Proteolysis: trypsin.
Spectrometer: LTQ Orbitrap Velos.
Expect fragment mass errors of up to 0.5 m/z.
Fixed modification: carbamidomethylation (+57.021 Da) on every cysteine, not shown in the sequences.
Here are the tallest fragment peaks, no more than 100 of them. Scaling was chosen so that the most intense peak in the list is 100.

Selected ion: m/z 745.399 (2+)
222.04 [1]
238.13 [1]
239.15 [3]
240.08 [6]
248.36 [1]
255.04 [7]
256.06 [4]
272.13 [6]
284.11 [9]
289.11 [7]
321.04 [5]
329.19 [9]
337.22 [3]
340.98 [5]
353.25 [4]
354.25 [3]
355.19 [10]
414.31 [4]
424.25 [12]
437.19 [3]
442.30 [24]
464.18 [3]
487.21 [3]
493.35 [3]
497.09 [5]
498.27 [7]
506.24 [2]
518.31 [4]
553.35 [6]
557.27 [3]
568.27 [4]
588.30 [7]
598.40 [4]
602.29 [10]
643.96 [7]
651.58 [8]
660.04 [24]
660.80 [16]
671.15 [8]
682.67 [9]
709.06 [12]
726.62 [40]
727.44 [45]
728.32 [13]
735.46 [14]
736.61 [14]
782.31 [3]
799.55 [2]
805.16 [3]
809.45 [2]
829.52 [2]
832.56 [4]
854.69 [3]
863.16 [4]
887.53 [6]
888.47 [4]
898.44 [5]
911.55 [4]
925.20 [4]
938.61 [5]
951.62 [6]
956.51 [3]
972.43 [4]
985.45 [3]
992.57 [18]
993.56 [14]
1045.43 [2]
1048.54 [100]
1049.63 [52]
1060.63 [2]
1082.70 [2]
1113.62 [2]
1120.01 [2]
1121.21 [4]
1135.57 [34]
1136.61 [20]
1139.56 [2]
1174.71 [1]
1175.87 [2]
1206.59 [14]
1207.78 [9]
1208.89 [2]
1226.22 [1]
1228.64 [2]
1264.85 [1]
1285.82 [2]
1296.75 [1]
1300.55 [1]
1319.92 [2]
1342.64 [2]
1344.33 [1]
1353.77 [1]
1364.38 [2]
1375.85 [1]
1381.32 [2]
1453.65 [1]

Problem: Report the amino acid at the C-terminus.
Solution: K, that is, lysine.

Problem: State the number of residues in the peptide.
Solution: 15 amino acid residues.

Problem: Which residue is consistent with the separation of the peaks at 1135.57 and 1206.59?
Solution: The gap is 71.02, which matches alanine (A), residue mass 71.04.

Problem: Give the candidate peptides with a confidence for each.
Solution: VAIASPSDPVYAATK
Estimated probability: 98%

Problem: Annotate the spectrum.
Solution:
- 1048.54: y10
- 1049.63: y10 isotope
- 1135.57: y11
- 442.30: b5
- 1136.61: y11 isotope
- 1206.59: y12
- 424.25: b5-H2O
- 355.19: b4
- 284.11: b3
- 1207.78: y12 isotope
- 651.58: y13-H2O++
- 553.35: y5
- 951.62: y9
- 568.27: y11++
- 598.40: a7
- 414.31: a5
- 337.22: b4-H2O

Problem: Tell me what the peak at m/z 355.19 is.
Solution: m/z 355.19, ion b4, the first 4 residues (VAIA), charge 1+.

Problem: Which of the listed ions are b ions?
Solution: b3, b4 and b5.

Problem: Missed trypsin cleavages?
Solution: None present.